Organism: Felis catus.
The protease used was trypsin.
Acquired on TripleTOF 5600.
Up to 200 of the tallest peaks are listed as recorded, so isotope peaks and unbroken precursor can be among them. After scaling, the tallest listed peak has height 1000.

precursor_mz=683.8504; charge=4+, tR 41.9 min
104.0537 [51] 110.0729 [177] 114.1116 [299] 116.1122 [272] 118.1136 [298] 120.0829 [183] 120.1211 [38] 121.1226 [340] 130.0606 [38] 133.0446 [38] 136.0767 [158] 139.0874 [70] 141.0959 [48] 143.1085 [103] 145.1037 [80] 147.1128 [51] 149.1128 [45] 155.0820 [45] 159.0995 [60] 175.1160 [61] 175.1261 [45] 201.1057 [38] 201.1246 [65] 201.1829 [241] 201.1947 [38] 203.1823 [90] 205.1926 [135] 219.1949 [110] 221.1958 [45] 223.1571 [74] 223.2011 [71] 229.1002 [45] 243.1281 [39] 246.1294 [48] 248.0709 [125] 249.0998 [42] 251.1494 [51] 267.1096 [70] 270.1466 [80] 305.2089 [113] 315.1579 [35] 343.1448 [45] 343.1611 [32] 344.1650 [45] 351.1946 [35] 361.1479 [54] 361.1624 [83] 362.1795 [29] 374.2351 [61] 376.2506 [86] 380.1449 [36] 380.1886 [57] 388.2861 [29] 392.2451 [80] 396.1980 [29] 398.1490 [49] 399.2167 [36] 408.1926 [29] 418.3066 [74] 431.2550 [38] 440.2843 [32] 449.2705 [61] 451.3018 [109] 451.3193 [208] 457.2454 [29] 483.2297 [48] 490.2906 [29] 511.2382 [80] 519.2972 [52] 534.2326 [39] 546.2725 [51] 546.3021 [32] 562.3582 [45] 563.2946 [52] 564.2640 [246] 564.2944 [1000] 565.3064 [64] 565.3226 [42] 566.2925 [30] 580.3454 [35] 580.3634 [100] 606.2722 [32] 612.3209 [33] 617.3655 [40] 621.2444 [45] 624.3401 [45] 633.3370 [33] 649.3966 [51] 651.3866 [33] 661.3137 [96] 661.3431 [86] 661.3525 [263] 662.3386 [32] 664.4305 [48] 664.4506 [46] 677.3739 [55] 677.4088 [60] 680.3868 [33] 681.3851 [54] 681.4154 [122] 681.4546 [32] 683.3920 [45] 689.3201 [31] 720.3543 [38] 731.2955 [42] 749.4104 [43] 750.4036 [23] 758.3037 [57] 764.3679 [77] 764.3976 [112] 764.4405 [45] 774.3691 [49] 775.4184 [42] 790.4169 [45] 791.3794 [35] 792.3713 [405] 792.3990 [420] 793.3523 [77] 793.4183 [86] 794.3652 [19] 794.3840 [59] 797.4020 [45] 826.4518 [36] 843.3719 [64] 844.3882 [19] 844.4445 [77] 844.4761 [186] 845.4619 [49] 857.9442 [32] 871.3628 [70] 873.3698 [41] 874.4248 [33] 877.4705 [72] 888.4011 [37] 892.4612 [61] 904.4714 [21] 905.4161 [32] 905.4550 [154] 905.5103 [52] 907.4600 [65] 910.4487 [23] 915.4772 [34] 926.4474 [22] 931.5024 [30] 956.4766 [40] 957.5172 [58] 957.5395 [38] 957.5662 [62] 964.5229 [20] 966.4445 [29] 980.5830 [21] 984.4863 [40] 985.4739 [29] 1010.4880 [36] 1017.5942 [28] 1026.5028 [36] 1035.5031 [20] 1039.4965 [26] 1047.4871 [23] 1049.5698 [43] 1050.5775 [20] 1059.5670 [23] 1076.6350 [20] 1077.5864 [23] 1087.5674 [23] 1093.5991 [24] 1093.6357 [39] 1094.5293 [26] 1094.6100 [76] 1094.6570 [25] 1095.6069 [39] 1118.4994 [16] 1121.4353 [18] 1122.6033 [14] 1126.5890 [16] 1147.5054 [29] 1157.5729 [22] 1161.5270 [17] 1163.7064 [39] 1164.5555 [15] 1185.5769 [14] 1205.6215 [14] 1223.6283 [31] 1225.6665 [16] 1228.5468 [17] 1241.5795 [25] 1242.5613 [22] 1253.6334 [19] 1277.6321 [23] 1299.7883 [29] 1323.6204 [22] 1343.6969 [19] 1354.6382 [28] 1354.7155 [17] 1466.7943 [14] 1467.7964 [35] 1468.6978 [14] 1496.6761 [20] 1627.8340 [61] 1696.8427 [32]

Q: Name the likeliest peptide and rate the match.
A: (itraq8)-SGDPMILSC(cam)LMEHLYTEK(itraq8)
Estimated confidence: confident
Competing matches: none close

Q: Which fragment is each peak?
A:
b3 564.2944
b5 792.3990
reporter 121.1226
reporter 114.1116
reporter 118.1136
reporter 116.1122
y1 451.3193
y4 844.4761
immonium H 110.0729
immonium Y 136.0767
b6 905.4550
y3 681.4154
a5 764.3976
y2 580.3634
b4 661.3431
b1 392.2451
int(LMEH) 511.2382
y6 1094.6100
y5 957.5662
y10 1627.8340
b2 449.2705
immonium M 104.0537
b3-H2O 546.2725
int(MEH) 398.1490
b5-H2O 774.3691
y2-H2O 562.3582
y6+i 1095.6069
immonium C(cam) 133.0446
reporter 120.1211
b2-H2O 431.2550
b15²⁺ 1026.5028
y4-H2O 826.4518
y9 1467.7964
y11-H2O 1696.8427
y11²⁺ 857.9442
y6-NH3 1077.5864
b8-H2O 1087.5674
y8 1354.7155

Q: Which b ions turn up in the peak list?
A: b1, b2, b3, b4, b5, b6 and b15.

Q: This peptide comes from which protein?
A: Golgi apparatus protein 1 (GLG1, A0ABI7W0W0), residues 521 to 538.

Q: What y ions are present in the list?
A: y1, y2, y3, y4, y5, y6, y8, y9, y10 and y11.

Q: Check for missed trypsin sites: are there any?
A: None were missed.